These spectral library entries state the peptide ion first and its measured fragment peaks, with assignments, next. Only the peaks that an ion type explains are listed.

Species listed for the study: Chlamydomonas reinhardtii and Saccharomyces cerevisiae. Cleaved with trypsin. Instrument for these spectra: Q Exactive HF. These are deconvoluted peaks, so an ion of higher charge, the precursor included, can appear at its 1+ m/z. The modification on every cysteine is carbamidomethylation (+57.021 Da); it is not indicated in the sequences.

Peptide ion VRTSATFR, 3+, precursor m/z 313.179
MZ 322.187, relInt 100, ann y2; MZ 423.235, relInt 94, ann y3; MZ 72.081, relInt 88, ann V immonium; MZ 175.119, relInt 82, ann y1; MZ 239.149, relInt 81, ann b2-NH3; MZ 444.257, relInt 51, ann b4; MZ 74.061, relInt 48, ann T immonium; MZ 120.081, relInt 48, ann b2-NH3^2
MZ 426.246, relInt 27, ann b4-H2O; MZ 515.295, relInt 26, ann b5; MZ 820.446, relInt 25, ann y7-H2O; MZ 476.263, relInt 22, ann y4-H2O; MZ 487.300, relInt 21, ann a5; MZ 256.177, relInt 21, ann b2; MZ 158.093, relInt 15, ann y1-NH3
Certainty: 99%

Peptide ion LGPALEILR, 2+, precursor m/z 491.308
MZ 86.097, relInt 100, ann L/I immonium; MZ 70.066, relInt 57, ann P immonium; MZ 811.504, relInt 53, ann y7; MZ 643.414, relInt 49, ann y5; MZ 714.451, relInt 43, ann y6; MZ 530.329, relInt 32, ann y4; MZ 169.097, relInt 27, ann internal PA; MZ 175.119, relInt 25, ann y1
MZ 141.102, relInt 21, ann internal PA-CO; MZ 868.525, relInt 17, ann y8; MZ 226.119, relInt 14, ann internal GPA; MZ 401.285, relInt 13, ann y3; MZ 155.082, relInt 13, ann internal GP; MZ 171.113, relInt 12, ann b2; MZ 127.087, relInt 9, ann internal GP-CO; MZ 143.118, relInt 9, ann a2
MZ 288.202, relInt 8, ann y2; MZ 84.045, relInt 7, ann E-H2O immonium; MZ 311.209, relInt 7, ann a4; MZ 102.055, relInt 6, ann E immonium; MZ 339.203, relInt 5, ann b4; MZ 282.181, relInt 5, ann internal PAL
Certainty: 99%

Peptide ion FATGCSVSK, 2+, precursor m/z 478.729
MZ 120.081, relInt 100, ann F immonium; MZ 191.118, relInt 52, ann a2; MZ 219.113, relInt 34, ann b2; MZ 738.346, relInt 32, ann y7; MZ 129.102, relInt 18, ann y1-H2O; MZ 147.113, relInt 16, ann y1; MZ 637.296, relInt 13, ann y6; MZ 791.372, relInt 12, ann y8-H2O
MZ 234.145, relInt 11, ann y2; MZ 84.081, relInt 10, ann K-NH3 immonium; MZ 809.382, relInt 8, ann y8; MZ 72.081, relInt 7, ann V immonium; MZ 420.245, relInt 6, ann y4; MZ 130.086, relInt 6, ann y1-NH3; MZ 74.061, relInt 5, ann T immonium; MZ 580.275, relInt 4, ann y5
MZ 333.214, relInt 3, ann y3; MZ 720.335, relInt 3, ann y7-H2O
Certainty: 99%

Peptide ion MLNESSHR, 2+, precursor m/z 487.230
MZ 217.137, relInt 100, ann a2; MZ 729.328, relInt 78, ann y6; MZ 104.053, relInt 36, ann M immonium; MZ 175.119, relInt 23, ann y1; MZ 86.097, relInt 20, ann L/I immonium; MZ 245.133, relInt 18, ann b2; MZ 615.280, relInt 14, ann y5; MZ 842.414, relInt 12, ann y7
MZ 399.208, relInt 9, ann y3; MZ 712.305, relInt 8, ann y6-NH3; MZ 200.140, relInt 7, ann internal LN-CO; MZ 102.055, relInt 7, ann E immonium; MZ 228.134, relInt 6, ann internal LN; MZ 110.071, relInt 6, ann H immonium; MZ 244.092, relInt 6, ann internal NE; MZ 359.173, relInt 5, ann b3
MZ 365.167, relInt 5, ann y6^2; MZ 112.087, relInt 5, ann R-NH3 immonium; MZ 87.056, relInt 4, ann N immonium
Certainty: 99%